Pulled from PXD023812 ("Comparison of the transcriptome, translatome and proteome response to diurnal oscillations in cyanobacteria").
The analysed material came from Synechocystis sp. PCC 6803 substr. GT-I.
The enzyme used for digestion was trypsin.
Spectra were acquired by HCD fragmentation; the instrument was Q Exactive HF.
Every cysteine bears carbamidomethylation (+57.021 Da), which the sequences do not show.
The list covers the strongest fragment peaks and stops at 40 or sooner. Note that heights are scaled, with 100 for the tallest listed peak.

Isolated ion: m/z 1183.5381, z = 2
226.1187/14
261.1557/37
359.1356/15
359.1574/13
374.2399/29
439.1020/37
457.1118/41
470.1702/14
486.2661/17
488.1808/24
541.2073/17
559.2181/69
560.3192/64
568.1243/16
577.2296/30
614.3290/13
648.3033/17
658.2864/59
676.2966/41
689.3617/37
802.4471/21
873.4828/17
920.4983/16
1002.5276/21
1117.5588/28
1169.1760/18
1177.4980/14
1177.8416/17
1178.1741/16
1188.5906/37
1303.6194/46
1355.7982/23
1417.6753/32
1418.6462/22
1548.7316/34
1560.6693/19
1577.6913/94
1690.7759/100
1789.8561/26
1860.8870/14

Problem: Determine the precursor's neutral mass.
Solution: Result 2365.062 Da; calc: (m/z − 1.00728) × 2.

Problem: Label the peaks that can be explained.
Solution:
261.16  y2 +NK
374.24  y3 +L
560.32  y4 +W
689.36  y5 +E
802.45  y6 +L
873.48  y7 +A
1002.53  y8 +E
1117.56  y9 +D
1188.59  y10 +A
1303.62  y11 +N[Deamidated]
1577.69  y13 +CN
1690.78  y14 +I
1789.86  y15 +V
1860.89  y16 +A
577.23  b6
676.30  b7 +V
1560.67  y13-17
359.14  b4-18
488.18  b5-18
559.22  b6-18
658.29  b7-18
648.30  a7
359.16  internal GTEA

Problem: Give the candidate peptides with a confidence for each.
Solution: SMGTEAVICNN[Deamidated]ADEALEWLNK
Estimated confidence: good, 95%
Alternatives: nothing close

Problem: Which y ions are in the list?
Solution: y2, y3, y4, y5, y6, y7, y8, y9, y10, y11, y13, y14, y15 and y16.